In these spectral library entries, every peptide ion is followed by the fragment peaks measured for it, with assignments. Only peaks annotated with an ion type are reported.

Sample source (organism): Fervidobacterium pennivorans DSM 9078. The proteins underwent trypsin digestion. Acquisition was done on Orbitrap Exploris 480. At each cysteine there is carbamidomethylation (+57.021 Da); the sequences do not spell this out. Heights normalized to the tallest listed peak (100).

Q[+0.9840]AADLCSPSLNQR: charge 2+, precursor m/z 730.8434
133.04 8 immonium C(cam)
173.09 15 a2
175.12 15 y1
183.08 11 b2-H2O
187.07 10 internal AD
201.09 21 b2
201.12 6 internal SL
229.12 5 internal DL
244.13 4 a3
254.11 18 b3-H2O
258.11 10 internal AAD
272.12 5 b3
274.12 4 internal LC
300.15 5 internal ADL
303.18 5 y2
369.14 50 b4-H2O
371.19 4 internal AADL
387.15 16 b4
417.22 10 y3
472.24 7 a5
482.22 12 b5-H2O
500.23 7 b5
530.30 4 y4
617.34 7 y5
697.36 6 y6-NH3
714.39 83 y6
721.84 17 prec-H2O²⁺
784.40 5 y7-NH3
801.42 84 y7
944.43 7 y8-NH3
961.45 100 y8
1074.53 27 y9
1189.56 25 y10
1260.59 12 y11
Confidence: 0.99

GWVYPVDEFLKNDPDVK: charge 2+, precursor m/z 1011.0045
120.08 4 immonium F
129.10 5 y1-H2O
136.08 5 immonium Y
147.11 6 y1
169.13 6 internal PV-CO
197.13 3 internal PV
213.09 6 internal DP
216.11 9 a2
229.15 8 y2-NH3
244.11 100 b2
246.18 21 y2
312.16 10 internal PVD
343.18 53 b3
441.20 5 internal PVDE
458.26 34 y4
471.26 4 internal LKND
588.27 7 internal PVDEF
701.35 6 y12-NH3²⁺
702.36 3 b6
758.38 20 y13²⁺
798.40 3 y7-NH3
815.42 10 y7
839.91 14 y14²⁺
1075.58 6 y9
1204.62 10 y10
1319.65 10 y11
1418.70 9 y12
1498.76 6 y13-NH3
1515.77 49 y13
1563.72 4 b13
1678.82 12 y14
Confidence: 0.99

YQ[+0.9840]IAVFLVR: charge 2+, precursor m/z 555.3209
120.08 10 immonium F
136.08 100 immonium Y
143.12 2 internal AV-CO
157.13 4 internal IA-CO
158.09 2 y1-NH3
171.11 3 internal AV
175.12 18 y1
185.13 6 internal IA
185.16 2 internal LV-CO
213.16 2 internal LV
215.14 6 internal Q[+0.9840]I-CO
243.13 2 internal Q[+0.9840]I
247.14 2 internal VF
257.16 4 y2-NH3
261.16 2 internal FL
265.12 56 a2
274.19 4 y2
284.20 3 internal IAV
293.11 55 b2
314.17 2 internal Q[+0.9840]IA
318.18 6 internal AVF
360.23 1 internal VFL
370.24 3 y3-NH3
387.27 6 y3
406.20 6 b3
431.27 5 internal IAVF
477.24 2 b4
517.32 2 y4-NH3
534.34 25 y4
633.41 29 y5
704.44 65 y6
817.53 69 y7
946.57 15 y8
Confidence: 0.99